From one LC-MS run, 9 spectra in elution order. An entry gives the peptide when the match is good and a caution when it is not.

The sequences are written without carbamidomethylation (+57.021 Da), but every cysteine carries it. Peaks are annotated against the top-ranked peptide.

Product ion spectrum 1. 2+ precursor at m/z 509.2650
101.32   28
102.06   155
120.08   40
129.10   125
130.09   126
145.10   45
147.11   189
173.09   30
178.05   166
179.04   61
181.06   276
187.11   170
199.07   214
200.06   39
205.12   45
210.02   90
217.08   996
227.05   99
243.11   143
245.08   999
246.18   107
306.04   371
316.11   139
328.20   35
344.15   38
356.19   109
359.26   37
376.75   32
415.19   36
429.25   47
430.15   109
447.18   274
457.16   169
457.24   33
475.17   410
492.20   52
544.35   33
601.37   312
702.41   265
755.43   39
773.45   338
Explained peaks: {"147.11": "y(1)+", "246.18": "y(2)+", "359.26": "y(3)+", "544.35": "y(5)+", "601.37": "y(6)+", "702.41": "y(7)+", "773.45": "y(8)+", "245.08": "b(2)+", "316.11": "b(3)+", "129.10": "y(1)-H2O+", "130.09": "y(1)-NH3+", "755.43": "y(8)-H2O+", "217.08": "a(2)+", "145.10": "int. AT-CO", "173.09": "int. AT", "243.11": "int. GAN", "344.15": "int. TGAN", "356.19": "int. GANI", "102.06": "imm E"}
What it could be:
1. DEATGANIVK 99%
Measured neutral mass: 1016.515 Da | Stretches of unproven order: D1-E2, A6-N7

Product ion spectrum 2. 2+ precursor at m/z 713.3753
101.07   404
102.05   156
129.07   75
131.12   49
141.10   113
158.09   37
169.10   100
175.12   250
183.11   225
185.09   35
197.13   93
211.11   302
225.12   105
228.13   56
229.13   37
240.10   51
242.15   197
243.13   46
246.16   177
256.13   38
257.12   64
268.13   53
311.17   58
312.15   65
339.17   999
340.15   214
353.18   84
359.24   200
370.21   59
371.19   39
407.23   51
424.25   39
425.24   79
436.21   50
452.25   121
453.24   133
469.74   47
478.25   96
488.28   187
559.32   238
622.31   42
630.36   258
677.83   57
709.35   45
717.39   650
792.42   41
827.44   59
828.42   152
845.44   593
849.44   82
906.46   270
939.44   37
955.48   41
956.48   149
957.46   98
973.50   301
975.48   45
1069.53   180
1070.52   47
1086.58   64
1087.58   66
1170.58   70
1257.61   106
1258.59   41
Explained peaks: {"175.12": "y(1)+", "246.16": "y(2)+", "1087.58": "y(12)+", "228.13": "b(2)+", "339.17": "b(3)+", "452.25": "b(4)+", "158.09": "y(1)-NH3+", "229.13": "y(2)-NH3+", "956.48": "y(11)-H2O+", "211.11": "b(2)-NH3+", "101.07": "a(1)+", "311.17": "a(3)+", "424.25": "a(4)+", "257.12": "int. GAGA"}
What it could be:
1. QVQ[-17.0265]IASDAAKGAGAR 30%
Measured neutral mass: 1424.736 Da

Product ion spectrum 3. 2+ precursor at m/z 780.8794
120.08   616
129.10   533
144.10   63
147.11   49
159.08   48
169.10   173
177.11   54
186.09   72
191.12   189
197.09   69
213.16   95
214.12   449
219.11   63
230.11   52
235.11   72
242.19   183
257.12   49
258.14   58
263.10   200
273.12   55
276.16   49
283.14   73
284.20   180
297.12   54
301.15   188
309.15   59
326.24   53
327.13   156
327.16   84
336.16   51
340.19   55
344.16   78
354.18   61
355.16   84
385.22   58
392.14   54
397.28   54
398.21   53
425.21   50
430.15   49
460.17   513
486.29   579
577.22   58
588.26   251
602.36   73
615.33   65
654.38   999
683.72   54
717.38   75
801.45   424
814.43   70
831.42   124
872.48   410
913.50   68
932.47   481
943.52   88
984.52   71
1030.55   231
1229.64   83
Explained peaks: {"460.17": "y(4)+", "588.26": "y(5)+", "814.43": "y(7)+", "913.50": "y(8)+", "984.52": "y(9)+", "263.10": "b(2)+", "392.14": "b(3)+", "577.22": "b(5)+", "235.11": "a(2)+", "257.12": "int. NAA", "284.20": "int. AVI", "326.24": "int. VII", "327.13": "int. PDN", "397.28": "int. AVII", "430.15": "int. DENA", "120.08": "imm F"}
What it could be:
1. FDENAAVIIKPDND 99%
Measured neutral mass: 1559.744 Da | Stretches of unproven order: F1-D2, N4-A5, P11-D14

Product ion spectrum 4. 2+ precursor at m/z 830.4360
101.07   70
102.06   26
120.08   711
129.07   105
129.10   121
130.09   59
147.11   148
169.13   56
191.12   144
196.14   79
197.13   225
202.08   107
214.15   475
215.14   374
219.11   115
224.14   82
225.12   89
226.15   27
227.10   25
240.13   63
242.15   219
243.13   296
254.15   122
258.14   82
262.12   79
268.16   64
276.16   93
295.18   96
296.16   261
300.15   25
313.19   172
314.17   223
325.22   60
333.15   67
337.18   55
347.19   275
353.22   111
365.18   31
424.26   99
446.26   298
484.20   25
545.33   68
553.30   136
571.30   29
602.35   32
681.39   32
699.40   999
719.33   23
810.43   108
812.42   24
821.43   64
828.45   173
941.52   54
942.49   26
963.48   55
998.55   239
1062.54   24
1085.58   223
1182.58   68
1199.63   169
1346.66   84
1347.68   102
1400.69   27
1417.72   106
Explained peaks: {"147.11": "y(1)+", "276.16": "y(2)+", "347.19": "y(3)+", "446.26": "y(4)+", "545.33": "y(5)+", "602.35": "y(6)+", "699.40": "y(7)+", "828.45": "y(8)+", "998.55": "y(10)+", "1085.58": "y(11)+", "1347.68": "y(13)+", "242.15": "b(2)+", "313.19": "b(3)+", "719.33": "b(7)+", "129.10": "y(1)-H2O+", "130.09": "y(1)-NH3+", "258.14": "y(2)-H2O+", "681.39": "y(7)-H2O+", "810.43": "y(8)-H2O+", "224.14": "b(2)-H2O+", "225.12": "b(2)-NH3+", "295.18": "b(3)-H2O+", "296.16": "b(3)-NH3+", "101.07": "a(1)+", "214.15": "a(2)+", "821.43": "p-H2O++", "191.12": "int. AF-CO", "215.14": "int. LE-CO", "219.11": "int. AF", "227.10": "int. EP", "243.13": "int. LE", "254.15": "int. PGV", "300.15": "int. GLE", "353.22": "int. PGVV", "553.30": "int. PGVVAE", "102.06": "imm E", "120.08": "imm F"}
What it could be:
1. QIAFN[+0.9840]SGLEPGVVAEK 30%
2. QIAFNSGLEPGVVAEK as its M+1 isotope 25%
3. Q[+0.9840]IAFNSGLEPGVVAEK 25%
Measured neutral mass: 1658.857 Da

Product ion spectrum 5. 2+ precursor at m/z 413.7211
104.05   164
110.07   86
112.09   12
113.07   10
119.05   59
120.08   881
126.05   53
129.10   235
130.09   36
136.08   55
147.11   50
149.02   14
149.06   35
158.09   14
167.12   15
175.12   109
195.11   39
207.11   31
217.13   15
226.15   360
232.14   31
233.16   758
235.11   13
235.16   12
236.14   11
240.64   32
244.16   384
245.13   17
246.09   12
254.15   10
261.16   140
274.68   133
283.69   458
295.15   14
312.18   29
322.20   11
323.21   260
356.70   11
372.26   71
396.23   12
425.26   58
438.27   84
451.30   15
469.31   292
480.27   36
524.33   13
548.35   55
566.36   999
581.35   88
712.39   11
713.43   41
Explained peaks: {"175.12": "y(1)+", "312.18": "y(2)+", "425.26": "y(3)+", "524.33": "y(4)+", "581.35": "y(5)+", "712.39": "y(6)+", "356.70": "y(6)++", "246.09": "b(3)+", "158.09": "y(1)-NH3+", "295.15": "y(2)-NH3+", "104.05": "imm M", "110.07": "imm H", "112.09": "imm R-NH3"}
What it could be:
1. GGMGVLHR 90%
Measured neutral mass: 825.428 Da | Stretches of unproven order: none

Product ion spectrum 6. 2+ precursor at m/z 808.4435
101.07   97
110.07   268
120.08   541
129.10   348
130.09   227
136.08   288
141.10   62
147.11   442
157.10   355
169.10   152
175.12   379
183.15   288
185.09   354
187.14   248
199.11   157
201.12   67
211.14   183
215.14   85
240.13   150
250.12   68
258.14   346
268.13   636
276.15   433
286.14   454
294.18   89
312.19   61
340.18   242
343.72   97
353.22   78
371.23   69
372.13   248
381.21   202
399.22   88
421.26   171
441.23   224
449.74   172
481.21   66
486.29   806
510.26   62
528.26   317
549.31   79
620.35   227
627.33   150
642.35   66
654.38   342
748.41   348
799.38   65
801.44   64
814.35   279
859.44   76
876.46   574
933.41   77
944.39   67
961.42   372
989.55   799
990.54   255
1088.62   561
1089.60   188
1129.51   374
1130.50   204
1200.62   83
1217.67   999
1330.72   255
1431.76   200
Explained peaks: {"175.12": "y(1)+", "421.26": "y(3)+", "549.31": "y(4)+", "620.35": "y(5)+", "748.41": "y(6)+", "876.46": "y(7)+", "989.55": "y(8)+", "1088.62": "y(9)+", "1217.67": "y(10)+", "185.09": "b(2)+", "286.14": "b(3)+", "399.22": "b(4)+", "528.26": "b(5)+", "627.33": "b(6)+", "859.44": "y(7)-NH3+", "1200.62": "y(10)-NH3+", "268.13": "b(3)-H2O+", "381.21": "b(4)-H2O+", "510.26": "b(5)-H2O+", "157.10": "a(2)+", "258.14": "a(3)+", "371.23": "a(4)+", "187.14": "int. TI-CO", "199.11": "int. PT", "215.14": "int. TI", "294.18": "int. PTI-H2O", "312.19": "int. PTI", "441.23": "int. PTIE", "101.07": "imm Q", "120.08": "imm F"}
What it could be:
1. SPTIEVLQQAQFVR 99%
Measured neutral mass: 1614.872 Da | Stretches of unproven order: S1-P2, F12-V13

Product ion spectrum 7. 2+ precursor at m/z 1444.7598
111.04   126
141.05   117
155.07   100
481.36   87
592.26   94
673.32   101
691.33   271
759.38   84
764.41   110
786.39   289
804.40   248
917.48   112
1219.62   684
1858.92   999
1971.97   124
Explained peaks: {"764.41": "y(7)+", "1219.62": "y(12)+", "1858.92": "y(19)+", "592.26": "b(5)+", "691.33": "b(6)+", "804.40": "b(7)+", "917.48": "b(8)+", "673.32": "b(6)-H2O+", "786.39": "b(7)-H2O+"}
What it could be:
1. LTFDDVLLLPAASDVVPATADTSSQLTK 60%
Measured neutral mass: 2887.505 Da

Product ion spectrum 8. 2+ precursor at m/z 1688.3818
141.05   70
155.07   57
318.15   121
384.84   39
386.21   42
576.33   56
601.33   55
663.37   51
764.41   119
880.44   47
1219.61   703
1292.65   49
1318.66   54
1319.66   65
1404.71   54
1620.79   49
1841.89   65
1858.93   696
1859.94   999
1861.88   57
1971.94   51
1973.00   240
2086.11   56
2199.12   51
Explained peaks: {"576.33": "y(5)+", "663.37": "y(6)+", "764.41": "y(7)+", "1219.61": "y(12)+", "1318.66": "y(13)+", "1858.93": "y(19)+", "318.15": "b(3)+", "601.33": "b(6)+", "1404.71": "b(13)+", "1841.89": "y(19)-NH3+", "1319.66": "y(13)+ isotope", "1859.94": "y(19)+ isotope"}
What it could be:
1. VAM[+15.9949]LGLTFDDVLLLPAASDVVPATADTSSQLTK 90%
Measured neutral mass: 3374.749 Da | Stretches of unproven order: V1-M3, L4-L6, T7-L13, P15-V20, P22-D26, S29-K33

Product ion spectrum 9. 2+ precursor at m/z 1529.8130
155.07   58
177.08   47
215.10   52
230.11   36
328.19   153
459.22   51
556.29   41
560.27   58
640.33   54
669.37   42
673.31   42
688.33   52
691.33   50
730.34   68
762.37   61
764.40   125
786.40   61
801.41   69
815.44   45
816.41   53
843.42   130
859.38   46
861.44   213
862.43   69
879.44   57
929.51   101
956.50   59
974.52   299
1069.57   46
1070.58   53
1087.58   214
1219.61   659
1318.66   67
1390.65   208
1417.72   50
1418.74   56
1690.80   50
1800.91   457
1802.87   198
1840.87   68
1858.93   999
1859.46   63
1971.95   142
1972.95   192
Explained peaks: {"764.40": "y(7)+", "879.44": "y(8)+", "1219.61": "y(12)+", "1318.66": "y(13)+", "1858.93": "y(19)+", "762.37": "b(7)+", "861.44": "b(8)+", "974.52": "b(9)+", "1087.58": "b(10)+", "862.43": "y(8)-NH3+", "801.41": "y(16)-H2O++", "843.42": "b(8)-H2O+", "956.50": "b(9)-H2O+", "215.10": "int. DV", "230.11": "int. AAS", "328.19": "int. DVL"}
What it could be:
1. LGLTFDDVLLLPAASDVVPATADTSSQLTK 90%
Measured neutral mass: 3057.611 Da | Stretches of unproven order: L1-D7, P12-V17, P19-A22, T24-K30

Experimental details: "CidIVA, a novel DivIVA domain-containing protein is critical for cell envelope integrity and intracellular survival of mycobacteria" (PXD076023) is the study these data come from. Experimental condition: organism: Mycobacterium smegmatis; material: cell lysate immunoprecipitate; treatment: anti-FLAG pull-down; time: 12 h growth. Cleaved with trypsin. Fragmentation was carried out by HCD, with orbitrap as the instrument.